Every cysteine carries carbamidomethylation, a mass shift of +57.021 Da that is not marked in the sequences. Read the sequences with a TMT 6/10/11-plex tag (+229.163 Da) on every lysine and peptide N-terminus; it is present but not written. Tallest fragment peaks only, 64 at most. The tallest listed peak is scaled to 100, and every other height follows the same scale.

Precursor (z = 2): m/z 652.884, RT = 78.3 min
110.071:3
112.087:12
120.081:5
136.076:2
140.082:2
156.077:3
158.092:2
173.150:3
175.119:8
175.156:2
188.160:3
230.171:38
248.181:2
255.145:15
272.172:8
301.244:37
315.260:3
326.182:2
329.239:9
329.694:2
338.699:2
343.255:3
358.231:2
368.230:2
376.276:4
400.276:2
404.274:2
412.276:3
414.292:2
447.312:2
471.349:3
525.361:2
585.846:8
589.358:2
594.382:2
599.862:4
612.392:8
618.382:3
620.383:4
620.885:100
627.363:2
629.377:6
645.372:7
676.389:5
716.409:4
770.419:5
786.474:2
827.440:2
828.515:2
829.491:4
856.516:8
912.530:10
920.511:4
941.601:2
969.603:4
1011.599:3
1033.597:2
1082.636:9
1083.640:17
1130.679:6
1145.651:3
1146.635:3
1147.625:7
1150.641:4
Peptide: VM[+15.9949]LSPFLPR
Estimated confidence: high
Elemental formula: C58[13C]4H102N13[15N]O14S | Bonds covered: 7 of 8 | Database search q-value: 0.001 | From protein: Peptidoglycan glycosyltransferase (Synpcc7942_0482, Q31R05) | Location: 70-78 | Taxon: Synechococcus elongatus | Order not fixed by the main ion series: P5-F6
Fragment annotation: 112.087 (immonium R-NH3), 120.081 (immonium F), 158.092 (y1-NH3), 175.119 (y1), 230.171 (whole tag), 255.145 (y2-NH3), 272.172 (y2), 301.244 (a1), 329.239 (b1), 368.230 (y3-NH3), 412.276 (b2-CH4SO), 525.361 (b3-CH4SO), 589.358 (b3), 612.392 (b4-CH4SO), 620.885 (prec-CH4SO(2+)), 629.377 (y5), 676.389 (b4), 716.409 (y6), 829.491 (y7), 856.516 (b6-CH4SO), 912.530 (y8-CH4SO), 920.511 (b6), 969.603 (b7-CH4SO), 1033.597 (b7)

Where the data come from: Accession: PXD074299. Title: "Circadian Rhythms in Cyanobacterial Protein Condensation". The sample was obtained from Synechococcus elongatus PCC 7942 = FACHB-805. The study asks how the circadian clock controls glycogen metabolism in the cyanobacterium Synechococcus elongatus PCC 7942, focusing on rhythmic condensation of glycogen synthase GlgA. Cells collected at dawn and dusk were separated into insoluble pellet and soluble supernatant fractions, and their proteomes were compared by TMT-labelled quantitative proteomics. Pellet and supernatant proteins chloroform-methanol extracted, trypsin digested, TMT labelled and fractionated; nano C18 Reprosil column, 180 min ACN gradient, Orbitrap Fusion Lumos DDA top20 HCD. Conditions of this sample: strain: PCC 7942; time: dusk; extract: soluble supernatant fraction. The digesting enzyme was trypsin. Instrument: Orbitrap Fusion Lumos (fragmentation by HCD).